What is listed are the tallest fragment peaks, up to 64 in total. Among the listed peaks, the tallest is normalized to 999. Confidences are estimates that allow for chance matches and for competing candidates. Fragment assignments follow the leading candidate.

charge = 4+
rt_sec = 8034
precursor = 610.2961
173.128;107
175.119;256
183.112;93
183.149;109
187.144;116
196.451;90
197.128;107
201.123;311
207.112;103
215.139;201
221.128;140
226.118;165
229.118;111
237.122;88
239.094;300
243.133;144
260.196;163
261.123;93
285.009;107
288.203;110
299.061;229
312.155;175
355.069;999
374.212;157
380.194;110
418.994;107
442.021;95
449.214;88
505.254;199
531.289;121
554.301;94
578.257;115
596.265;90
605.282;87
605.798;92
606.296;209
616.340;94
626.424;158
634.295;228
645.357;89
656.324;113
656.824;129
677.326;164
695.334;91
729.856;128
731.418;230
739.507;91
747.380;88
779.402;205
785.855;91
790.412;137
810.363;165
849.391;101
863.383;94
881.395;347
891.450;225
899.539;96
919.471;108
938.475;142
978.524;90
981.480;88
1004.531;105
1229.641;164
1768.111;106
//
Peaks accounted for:
m/z 260.196: y2
m/z 554.301: y4
m/z 919.471: y7
m/z 605.798: y9++
m/z 656.324: y10++
m/z 729.856: y11++
m/z 243.133: b2
m/z 380.194: b3
m/z 596.265: b5
m/z 695.334: b6
m/z 810.363: b7
m/z 881.395: b8
m/z 374.212: y3-NH3
m/z 449.214: b4-H2O
m/z 578.257: b5-H2O
m/z 677.326: b6-H2O
m/z 863.383: b8-H2O
m/z 215.139: a2
m/z 656.824: y10++ M+1
ID: ELHSEVDAVFTYQDHLYMIK
Match probability: 0.99
Formula: C111H164N26O34S
Monoisotopic mass: 2437.1624 Da
Error: -2.9 ppm
Cleavages seen: 12 of 19
Precursor neutral mass: 2437.155 Da
Order not fixed by the main ion series: E1-L2, S4-E5, Y12-Q13, D14-L16, Y17-M18, I19-K20

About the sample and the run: Organism of origin: Sparus aurata. Sample details: material: skin mucus; treatment: hypoxia. The sample was digested using trypsin. For these measurements the instrument was Q Exactive.